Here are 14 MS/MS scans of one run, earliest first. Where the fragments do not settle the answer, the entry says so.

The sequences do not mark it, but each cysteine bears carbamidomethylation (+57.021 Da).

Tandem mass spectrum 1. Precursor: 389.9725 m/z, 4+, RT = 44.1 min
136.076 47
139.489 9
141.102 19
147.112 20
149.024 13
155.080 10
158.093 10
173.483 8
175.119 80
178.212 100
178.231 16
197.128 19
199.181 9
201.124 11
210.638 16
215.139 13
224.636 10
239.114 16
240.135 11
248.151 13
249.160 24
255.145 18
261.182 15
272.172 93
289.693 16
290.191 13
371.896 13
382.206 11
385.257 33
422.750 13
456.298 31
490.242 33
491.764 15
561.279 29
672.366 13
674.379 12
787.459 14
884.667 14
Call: RLCK[+114.0429]TVGATALPR
How sure: highly likely
Mass error: -0.5 ppm; Bond coverage: 5 of 12; Taxon: Homo sapiens; Order not fixed by the main ion series: R1-K4, T5-T9
Matched peaks: 272.172 is y2; 175.119 is y1; 385.257 is y3; 456.298 is y4; 255.145 is y2-NH3; 491.764 is b8-H2O++; 672.366 is b4; 158.093 is y1-NH3

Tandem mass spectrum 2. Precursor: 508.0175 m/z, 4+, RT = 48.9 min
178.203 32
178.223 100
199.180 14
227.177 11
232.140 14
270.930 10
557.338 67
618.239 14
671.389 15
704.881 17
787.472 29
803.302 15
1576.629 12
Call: SAEEEAADLPTKPTK[+114.0429]ISK
How sure: about even
Other contenders: SAEEEAADLPTKPTKISK[+114.0429], less likely
The doubt is over which residue is modified.
Matched peaks (best match): 557.338 is y9++; 787.472 is y6; 671.389 is y11++; 803.302 is b8

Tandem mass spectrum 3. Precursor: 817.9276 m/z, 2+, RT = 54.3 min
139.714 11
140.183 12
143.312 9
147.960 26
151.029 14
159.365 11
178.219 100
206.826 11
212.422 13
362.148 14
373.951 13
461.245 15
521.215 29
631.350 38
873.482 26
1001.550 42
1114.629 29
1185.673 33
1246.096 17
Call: AACFAIQK[+114.0429]GLQASR
How sure: highly likely
Mass error: +2.9 ppm; Bond coverage: 6 of 13; Taxon: Homo sapiens; Order not fixed by the main ion series: A1-F4, G9-L10, Q11-R14
Matched peaks: 1001.550 is y8; 631.350 is y6; 1185.673 is y10; 521.215 is b5; 1114.629 is y9; 873.482 is y7; 461.245 is y4

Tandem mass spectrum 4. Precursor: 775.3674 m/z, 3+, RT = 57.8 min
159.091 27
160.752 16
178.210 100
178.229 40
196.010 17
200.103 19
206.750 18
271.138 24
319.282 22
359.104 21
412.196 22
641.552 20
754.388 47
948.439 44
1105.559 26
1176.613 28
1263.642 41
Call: WK[+114.0429]NNCPFSADENYRPLAK
How sure: highly likely
Mass error: -0.0 ppm; Bond coverage: 5 of 17; Taxon: Homo sapiens; Order not fixed by the main ion series: W1-K2, N3-C5, P6-F7, D10-K18
Matched peaks: 754.388 is y13++; 948.439 is y16++; 1263.642 is y11; 1176.613 is y10; 159.091 is immonium W; 1105.559 is y9; 412.196 is b2-NH3

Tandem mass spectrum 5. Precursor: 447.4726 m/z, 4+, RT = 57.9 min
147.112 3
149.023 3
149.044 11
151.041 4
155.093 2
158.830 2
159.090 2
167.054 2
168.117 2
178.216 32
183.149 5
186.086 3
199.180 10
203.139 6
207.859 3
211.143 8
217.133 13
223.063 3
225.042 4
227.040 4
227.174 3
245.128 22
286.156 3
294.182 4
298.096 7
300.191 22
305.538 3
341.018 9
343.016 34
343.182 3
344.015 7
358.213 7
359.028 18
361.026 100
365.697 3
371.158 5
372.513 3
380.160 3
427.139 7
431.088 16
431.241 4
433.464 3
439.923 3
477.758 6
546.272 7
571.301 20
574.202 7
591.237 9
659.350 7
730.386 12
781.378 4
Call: HCEFK[+114.0429]QLALDHFK
How sure: highly likely
Mass error: -0.4 ppm; Bond coverage: 9 of 12; Taxon: Homo sapiens; Order not fixed by the main ion series: H1-C2, K5-L7
Matched peaks: 730.386 is y6; 546.272 is y4; 298.096 is b2; 574.202 is b4; 427.139 is b3; 659.350 is y5; 477.758 is y8-NH3++; 431.241 is y3; 294.182 is y2; 365.697 is y6++; 147.112 is y1

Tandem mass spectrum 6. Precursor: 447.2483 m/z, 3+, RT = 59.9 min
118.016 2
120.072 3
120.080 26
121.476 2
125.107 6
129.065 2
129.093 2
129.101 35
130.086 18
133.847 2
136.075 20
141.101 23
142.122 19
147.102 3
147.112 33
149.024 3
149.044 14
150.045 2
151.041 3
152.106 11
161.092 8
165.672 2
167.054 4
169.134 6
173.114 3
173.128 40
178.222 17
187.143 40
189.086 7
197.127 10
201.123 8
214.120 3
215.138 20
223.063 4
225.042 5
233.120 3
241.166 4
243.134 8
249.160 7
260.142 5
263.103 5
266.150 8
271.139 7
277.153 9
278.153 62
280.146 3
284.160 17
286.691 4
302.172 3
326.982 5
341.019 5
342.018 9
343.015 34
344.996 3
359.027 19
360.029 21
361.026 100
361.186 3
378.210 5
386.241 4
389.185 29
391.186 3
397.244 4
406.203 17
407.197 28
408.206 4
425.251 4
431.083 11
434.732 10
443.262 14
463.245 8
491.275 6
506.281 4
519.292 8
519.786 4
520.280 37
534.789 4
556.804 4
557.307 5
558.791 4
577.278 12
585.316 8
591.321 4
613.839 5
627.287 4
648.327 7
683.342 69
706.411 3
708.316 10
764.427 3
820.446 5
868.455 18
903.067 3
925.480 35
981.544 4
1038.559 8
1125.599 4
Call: LTSLK[+114.0429]YLEMK
How sure: almost certain
Mass error: +1.0 ppm; Bond coverage: 8 of 9; Taxon: Homo sapiens; Order not fixed by the main ion series: L1-T2
Matched peaks: 683.342 is y5; 278.153 is y2; 187.143 is a2; 520.280 is y4; 925.480 is y6; 129.101 is y1-H2O; 147.112 is y1; 389.185 is y3-H2O; 407.197 is y3; 136.075 is immonium Y; 215.138 is b2; 130.086 is y1-NH3; 284.160 is b3-H2O; 443.262 is internal SLK[+114.0429]; 197.127 is b2-H2O; 519.292 is internal LK[+114.0429]Y; 1038.559 is y7; 463.245 is y6++; 260.142 is y2-H2O; 820.446 is b6; 519.786 is y7++; 425.251 is internal SLK[+114.0429]-H2O; 1125.599 is y8; 397.244 is b4-H2O; 302.172 is b3

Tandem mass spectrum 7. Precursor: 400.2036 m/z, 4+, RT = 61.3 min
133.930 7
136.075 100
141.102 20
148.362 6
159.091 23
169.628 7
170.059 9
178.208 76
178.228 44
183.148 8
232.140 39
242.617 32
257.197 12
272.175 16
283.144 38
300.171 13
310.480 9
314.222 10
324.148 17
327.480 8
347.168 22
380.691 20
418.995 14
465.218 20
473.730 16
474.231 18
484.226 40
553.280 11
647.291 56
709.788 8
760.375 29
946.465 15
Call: YFK[+114.0429]VWLYHDGR
How sure: almost certain
Mass error: +1.0 ppm; Bond coverage: 7 of 10; Taxon: Homo sapiens; Order not fixed by the main ion series: Y1-K3, G10-R11
Matched peaks: 136.075 is immonium Y; 647.291 is y5; 484.226 is y4; 232.140 is y2; 283.144 is a2; 242.617 is y4++; 760.375 is y6; 159.091 is immonium W; 347.168 is y3; 380.691 is y6++; 465.218 is y7-NH3++; 474.231 is y7++ isotope; 324.148 is y5++; 272.175 is internal WL-CO; 473.730 is y7++; 946.465 is y7; 300.171 is internal WL; 553.280 is b3

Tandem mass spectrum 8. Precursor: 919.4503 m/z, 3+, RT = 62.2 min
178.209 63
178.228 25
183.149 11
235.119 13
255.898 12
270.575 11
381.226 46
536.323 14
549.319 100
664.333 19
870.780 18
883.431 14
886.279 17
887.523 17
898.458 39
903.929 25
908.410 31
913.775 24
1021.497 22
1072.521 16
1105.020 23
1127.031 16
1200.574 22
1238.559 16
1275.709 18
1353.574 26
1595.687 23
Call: M[+15.9949]PLK[+114.0429]TLHPLLEDGCIEDDPAPHK
How sure: highly likely
Mass error: -0.7 ppm; Bond coverage: 8 of 22; Taxon: Homo sapiens; Order not fixed by the main ion series: M1-L9, L10-E11, G13-C14, E16-D17, P19-A20, P21-K23
Matched peaks: 549.319 is y5; 381.226 is y3; 908.410 is y8; 1353.574 is y12; 913.775 is p-NH3+++; 1595.687 is y14; 1021.497 is y9; 664.333 is y6; 1238.559 is y11; 536.323 is b4-CH4SO; 235.119 is internal HP

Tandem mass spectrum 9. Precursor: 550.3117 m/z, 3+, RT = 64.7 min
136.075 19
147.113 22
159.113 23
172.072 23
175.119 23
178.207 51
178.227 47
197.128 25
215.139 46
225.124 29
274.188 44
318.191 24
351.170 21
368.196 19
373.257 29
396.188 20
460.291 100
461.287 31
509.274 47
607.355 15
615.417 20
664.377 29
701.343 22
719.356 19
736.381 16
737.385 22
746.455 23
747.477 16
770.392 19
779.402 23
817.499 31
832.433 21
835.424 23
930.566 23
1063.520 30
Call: KQNNFSLAMK[+114.0429]LLK
How sure: more likely than not
Other contenders: KQNNFSLAMKLLK[+114.0429], less likely
The doubt is over which residue is modified.
Taxon: Homo sapiens
Matched peaks (best match): 817.499 is y6; 930.566 is y7; 746.455 is y5; 701.343 is b6-H2O; 147.113 is y1; 351.170 is b6-H2O++; 832.433 is b7; 615.417 is y4; 719.356 is b6

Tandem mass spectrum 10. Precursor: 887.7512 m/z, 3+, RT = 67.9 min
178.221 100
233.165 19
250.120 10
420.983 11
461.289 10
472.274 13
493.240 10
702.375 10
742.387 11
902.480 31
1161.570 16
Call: FLSYK[+114.0429]TQCPTCCVTVTEPDLK
How sure: about even
Matched peaks: 902.480 is y8; 233.165 is a2; 1161.570 is y10; 472.274 is y4; 493.240 is b4-H2O; 702.375 is y6

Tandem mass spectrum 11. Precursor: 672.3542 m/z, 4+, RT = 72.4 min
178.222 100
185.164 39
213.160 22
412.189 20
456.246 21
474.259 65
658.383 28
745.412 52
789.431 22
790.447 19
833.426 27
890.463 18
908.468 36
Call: VLATETVSHK[+114.0429]ALDADIYSAIPTEK
How sure: highly likely
Mass error: +0.6 ppm; Bond coverage: 6 of 23; Taxon: Homo sapiens; Order not fixed by the main ion series: V1-L2, A3-D15, A19-I20, P21-K24
Matched peaks: 474.259 is y4; 745.412 is y7; 185.164 is a2; 908.468 is y8; 658.383 is y6; 833.426 is b15++; 213.160 is b2; 456.246 is y4-H2O; 890.463 is y8-H2O

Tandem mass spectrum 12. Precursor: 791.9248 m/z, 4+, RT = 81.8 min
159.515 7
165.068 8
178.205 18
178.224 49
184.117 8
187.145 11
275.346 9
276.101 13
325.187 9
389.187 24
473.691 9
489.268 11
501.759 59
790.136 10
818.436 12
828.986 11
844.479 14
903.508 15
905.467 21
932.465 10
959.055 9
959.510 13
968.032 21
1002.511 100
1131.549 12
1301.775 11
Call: M[+15.9949]QIFVKTLTGK[+114.0429]TITLEVEPSDTIENVK
How sure: about even
Other contenders: M[+15.9949]QIFVK[+114.0429]TLTGKTITLEVEPSDTIENVK, about even
The doubt is over which residue is modified.
Matched peaks (best match): 1002.511 is y9; 501.759 is y9++; 389.187 is b3; 905.467 is y8; 968.032 is b16++; 903.508 is b15++; 959.510 is b16-NH3++; 276.101 is b2; 818.436 is y7; 1131.549 is y10; 489.268 is y4; 325.187 is b3-CH4SO

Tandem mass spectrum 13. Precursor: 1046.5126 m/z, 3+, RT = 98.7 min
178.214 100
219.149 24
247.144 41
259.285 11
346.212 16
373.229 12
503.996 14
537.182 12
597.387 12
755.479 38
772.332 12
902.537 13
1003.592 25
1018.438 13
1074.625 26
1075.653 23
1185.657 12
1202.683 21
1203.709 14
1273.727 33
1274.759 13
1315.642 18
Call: FVVYEEDMFSDQNFLAQATFPVK[+114.0429]GLK
How sure: highly likely
Mass error: -1.8 ppm; Bond coverage: 8 of 25; Taxon: Homo sapiens; Order not fixed by the main ion series: F1-V2, Y4-L15, P21-K26
Matched peaks: 247.144 is b2; 755.479 is y6; 1273.727 is y11; 1074.625 is y9; 1003.592 is y8; 219.149 is a2; 1202.683 is y10; 346.212 is b3; 902.537 is y7; 537.182 is internal YEED; 1185.657 is y10-NH3

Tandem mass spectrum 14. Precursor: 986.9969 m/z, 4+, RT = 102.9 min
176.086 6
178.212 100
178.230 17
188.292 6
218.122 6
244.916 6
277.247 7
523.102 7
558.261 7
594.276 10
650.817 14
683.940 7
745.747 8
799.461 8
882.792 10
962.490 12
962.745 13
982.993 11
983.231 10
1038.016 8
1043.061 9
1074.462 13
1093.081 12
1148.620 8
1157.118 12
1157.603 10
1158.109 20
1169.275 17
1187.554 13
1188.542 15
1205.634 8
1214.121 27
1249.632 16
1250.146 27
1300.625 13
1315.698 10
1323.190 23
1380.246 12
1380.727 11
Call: VPEDPTQCFLLFANQTEK[+114.0429]DIILREDLEELQAR
How sure: highly likely
Mass error: -1.0 ppm; Bond coverage: 8 of 31; Taxon: Homo sapiens; Order not fixed by the main ion series: V1-F9, T16-D19, I20-R32
Matched peaks: 1214.121 is y19++; 1323.190 is y21++; 1249.632 is y20++; 1074.462 is b9; 1187.554 is b10; 1300.625 is b11; 1157.118 is y18++; 1093.081 is y17++; 799.461 is y13++; 1205.634 is y19-NH3++; 1148.620 is y18-NH3++

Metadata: Derived from Homo sapiens. The study maps ubiquitylation sites in the ubiquitin ligase mysterin by ubiquitin remnant (K-ε-GG) profiling. HEK293T cells transiently expressed FLAG-tagged wild-type mysterin or its RING finger, RZ finger, ATPase, or combined mutants, or an empty mock control, each in duplicate. Recorded for this sample: strain: HEK293T; material: cells; genotype: mysterin wild type overexpression; extract: K-ε-GG ubiquitin remnant peptide enrichment. The digesting enzyme was trypsin. The instrument was Orbitrap Fusion Lumos, and the fragmentation method was HCD.